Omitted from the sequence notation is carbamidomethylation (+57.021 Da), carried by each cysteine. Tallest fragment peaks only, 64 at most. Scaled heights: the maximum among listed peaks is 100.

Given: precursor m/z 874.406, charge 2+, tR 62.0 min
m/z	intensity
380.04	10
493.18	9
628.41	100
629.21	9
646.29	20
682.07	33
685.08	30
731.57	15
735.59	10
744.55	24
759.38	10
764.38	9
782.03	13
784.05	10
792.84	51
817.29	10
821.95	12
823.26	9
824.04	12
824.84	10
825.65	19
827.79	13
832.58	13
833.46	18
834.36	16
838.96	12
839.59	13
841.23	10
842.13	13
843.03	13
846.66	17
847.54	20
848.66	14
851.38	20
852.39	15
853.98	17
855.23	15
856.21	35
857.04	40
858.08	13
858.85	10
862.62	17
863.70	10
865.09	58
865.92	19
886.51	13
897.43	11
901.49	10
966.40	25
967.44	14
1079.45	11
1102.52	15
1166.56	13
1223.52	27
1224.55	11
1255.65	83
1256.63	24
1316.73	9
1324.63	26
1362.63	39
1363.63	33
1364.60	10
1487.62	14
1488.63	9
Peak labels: 744.55 = y13++, 764.38 = b7-H2O, 792.84 = y14++, 833.46 = y7-H2O, 851.38 = y7, 865.09 = prec-H2O++, 897.43 = b8, 966.40 = y8, 967.44 = y8 13C, 1079.45 = y9, 1166.56 = y10, 1223.52 = y11, 1224.55 = y11 13C, 1324.63 = y12, 1487.62 = y13
Candidate sequences:
1. YPYTGSLDCAMQTLK, 0.99
Mods: only the fixed ones; Theoretical neutral mass: 1746.7957 Da; Share of listed intensity explained: 26%; Cleavages seen: 8 of 14; Order not fixed by the main ion series: C9-K15

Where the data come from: Cleaved with trypsin. Peptides were fragmented with CID. Fragment masses are of low resolution, good to about 0.5 m/z.